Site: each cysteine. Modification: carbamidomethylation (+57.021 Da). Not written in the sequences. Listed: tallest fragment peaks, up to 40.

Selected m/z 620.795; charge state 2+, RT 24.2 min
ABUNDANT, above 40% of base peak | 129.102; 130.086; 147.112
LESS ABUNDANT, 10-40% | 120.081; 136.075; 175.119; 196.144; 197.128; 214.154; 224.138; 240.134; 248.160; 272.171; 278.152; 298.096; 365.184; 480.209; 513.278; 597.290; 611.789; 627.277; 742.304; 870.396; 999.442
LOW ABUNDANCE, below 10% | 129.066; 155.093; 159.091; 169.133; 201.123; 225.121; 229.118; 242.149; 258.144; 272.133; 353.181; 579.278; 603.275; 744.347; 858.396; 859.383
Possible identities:
- QLEKDFN(+0.98)SMK: 0.99
Modifications: deamidation on N7
Chemical formula: C53H85N13O19S
Calculated monoisotopic mass: 1239.5805 Da
Intensity explained: 69%
Backbone bonds with an ion: 8 of 9
Source protein: Large ribosomal subunit protein uL3 (Rpl3, P27659)
Protein's organism: Mus musculus
Residues the ladder does not order: Q1-L2
Matched peaks:
  129.10 y(1)-H2O
  147.11 y(1)
  130.09 y(1)-NH3
  365.18 y(3)
  214.15 a(2)
  278.15 y(2)
  480.21 y(4)
  627.28 y(5)
  240.13 int(EK-H2O)
  611.79 parent-H2O++
  742.30 y(6)
  224.14 b(2)-H2O
  999.44 y(8)
  597.29 b(5)-NH3
  120.08 imm. F
  870.40 y(7)
  225.12 b(2)-NH3
  353.18 b(3)-H2O
  258.14 int(EK)
  859.38 b(7)-NH3
  242.15 b(2)
  858.40 b(7)-H2O
  744.35 b(6)-NH3

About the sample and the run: Sample organism: Mus musculus. Experimental condition: material: male germ cells; fraction: fraction 1. The protein sample was treated with trypsin for digestion. Tandem mass spectra were obtained on Q Exactive HF by means of HCD fragmentation.